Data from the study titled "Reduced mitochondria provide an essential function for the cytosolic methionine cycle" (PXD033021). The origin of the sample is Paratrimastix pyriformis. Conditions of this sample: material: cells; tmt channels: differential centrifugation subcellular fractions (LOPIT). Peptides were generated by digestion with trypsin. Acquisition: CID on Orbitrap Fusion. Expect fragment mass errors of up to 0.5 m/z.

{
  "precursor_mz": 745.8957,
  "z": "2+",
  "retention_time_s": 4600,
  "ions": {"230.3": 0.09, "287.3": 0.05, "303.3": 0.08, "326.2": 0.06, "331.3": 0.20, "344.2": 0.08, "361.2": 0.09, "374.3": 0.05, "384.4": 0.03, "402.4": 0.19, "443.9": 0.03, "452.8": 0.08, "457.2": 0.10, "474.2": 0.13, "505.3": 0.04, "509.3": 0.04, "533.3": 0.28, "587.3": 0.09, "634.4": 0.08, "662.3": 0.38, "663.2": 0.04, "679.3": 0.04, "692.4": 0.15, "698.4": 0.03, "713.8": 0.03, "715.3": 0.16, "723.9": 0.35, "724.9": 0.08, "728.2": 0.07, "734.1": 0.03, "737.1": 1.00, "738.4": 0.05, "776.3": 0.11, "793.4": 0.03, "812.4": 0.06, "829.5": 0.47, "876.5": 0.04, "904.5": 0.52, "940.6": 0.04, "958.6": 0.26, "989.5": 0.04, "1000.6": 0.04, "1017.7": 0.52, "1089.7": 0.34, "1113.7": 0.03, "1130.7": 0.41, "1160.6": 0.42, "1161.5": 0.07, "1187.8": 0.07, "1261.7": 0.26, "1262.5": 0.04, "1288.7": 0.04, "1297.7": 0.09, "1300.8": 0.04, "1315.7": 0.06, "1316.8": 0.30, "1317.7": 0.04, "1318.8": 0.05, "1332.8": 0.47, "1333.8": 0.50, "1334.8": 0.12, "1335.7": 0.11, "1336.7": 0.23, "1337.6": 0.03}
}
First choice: [+229.1629]-TAMENQIIGER (99%)
Modified residues: a TMT 6/10/11-plex tag on the N-terminus
Chemical formula: C59[13C]4H108N17[15N]O21S
Calculated mass: 1489.7762 Da
Error: +0.5 ppm
Explained intensity: 69%
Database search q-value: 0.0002
Source protein: Band 7 domain-containing protein (PAPYR_3000, A0ABQ8UQP2)
Position in protein: 222-232
Fragment assignments:
y3 361.2
y4 474.2
y5 587.3
y6 715.3
y7 829.5
y8 958.6
y9 1089.7
y10 1160.6
b1 331.3
b2 402.4
b3 533.3
b4 662.3
b5 776.3
b6 904.5
b7 1017.7
b8 1130.7
b9 1187.8
b10 1316.8
y2-NH3 287.3
y3-NH3 344.2
y4-NH3 457.2
y6-NH3 698.4
y7-NH3 812.4
y8-H2O 940.6
b2-H2O 384.4
b7-NH3 1000.6
b8-NH3 1113.7
a1 303.3
a2 374.3
a3 505.3
a4 634.4
a6 876.5
a7 989.5
a10 1288.7
prec-H2O(2+) 737.1
b4+i 663.2
y10+i 1161.5
b10+i 1317.7